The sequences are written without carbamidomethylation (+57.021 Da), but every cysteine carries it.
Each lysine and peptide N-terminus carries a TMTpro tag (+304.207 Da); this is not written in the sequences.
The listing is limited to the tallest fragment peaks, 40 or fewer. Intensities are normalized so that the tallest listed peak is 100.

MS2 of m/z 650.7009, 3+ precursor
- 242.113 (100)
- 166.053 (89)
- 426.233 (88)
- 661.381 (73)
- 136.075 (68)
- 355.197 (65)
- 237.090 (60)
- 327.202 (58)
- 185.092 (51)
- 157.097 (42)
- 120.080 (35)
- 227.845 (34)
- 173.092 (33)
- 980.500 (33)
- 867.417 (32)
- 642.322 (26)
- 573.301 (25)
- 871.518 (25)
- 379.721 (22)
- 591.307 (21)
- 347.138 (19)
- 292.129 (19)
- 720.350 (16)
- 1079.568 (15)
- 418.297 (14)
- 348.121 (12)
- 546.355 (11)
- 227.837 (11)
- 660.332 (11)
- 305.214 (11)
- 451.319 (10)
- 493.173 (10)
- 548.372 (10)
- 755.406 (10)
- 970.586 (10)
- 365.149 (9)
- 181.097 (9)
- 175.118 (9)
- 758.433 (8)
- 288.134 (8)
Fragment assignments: y1 = 175.118, y5 = 591.307, y6 = 720.350, y7 = 867.417, y8 = 980.500, y9 = 1079.568, b1 = 418.297, b2 = 546.355, b3 = 661.381, b4 = 758.433, b5 = 871.518, b6 = 970.586, y5-H2O = 573.301, imm. F = 120.080, intact tag = 305.214
Putative peptide: LQDPLVLFESESLR, near certain, 99%
PTMs: only the fixed ones; Molecular formula: C82[13C]7H145N19[15N]2O27; Theoretical neutral mass: 1949.0794 Da; Error: +0.7 ppm; Share of listed intensity explained: 28%; Bond coverage: 10 of 13; Source protein: BLOC-2 complex member HPS5 (HPS5, Q9UPZ3); Residues: 624-637; Protein's organism: Homo sapiens; Residues the ladder does not order: S10-L13

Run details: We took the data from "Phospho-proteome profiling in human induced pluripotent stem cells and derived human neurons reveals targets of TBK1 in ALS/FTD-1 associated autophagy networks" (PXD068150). The material is from Homo sapiens. Sample details: method: TMTpro 18-plex, Orbitrap HCD MS2. The proteins were cleaved with trypsin. The data were collected using HCD fragmentation.